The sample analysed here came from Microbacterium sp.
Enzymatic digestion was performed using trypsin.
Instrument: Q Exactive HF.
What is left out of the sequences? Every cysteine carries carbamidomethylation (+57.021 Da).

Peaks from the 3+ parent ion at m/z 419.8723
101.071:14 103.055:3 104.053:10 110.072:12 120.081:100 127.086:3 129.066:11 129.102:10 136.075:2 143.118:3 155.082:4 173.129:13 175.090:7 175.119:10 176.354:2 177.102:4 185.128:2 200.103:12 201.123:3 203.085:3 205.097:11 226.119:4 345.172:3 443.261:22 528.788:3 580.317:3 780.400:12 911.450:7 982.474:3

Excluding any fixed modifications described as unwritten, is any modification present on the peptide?
Nope.

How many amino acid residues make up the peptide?
A total of 12 residues.

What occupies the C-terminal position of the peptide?
K, that is, lysine.

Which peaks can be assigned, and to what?
  120.081 F immonium
  443.261 y4
  101.071 Q immonium
  780.400 y7
  110.072 H immonium
  200.103 int. QA
  129.066 int. GA
  205.097 b2
  129.102 y1-H2O
  104.053 M immonium
  175.090 int. AM-CO
  911.450 y8
  226.119 int. PQ
  177.102 a2
  580.317 y5
  203.085 int. AM
  201.123 y2-NH3
  982.474 y9

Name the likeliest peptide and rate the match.
1) FGAAMAEHPQAK 99%

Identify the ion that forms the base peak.
The ion observed at m/z 120.081 is F immonium. It represents the immonium ion of phenylalanine.

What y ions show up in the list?
y4, y5, y7, y8 and y9.

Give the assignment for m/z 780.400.
m/z 780.400 is identified as y7, representing the last 7 residues (AEHPQAK), charge 1+.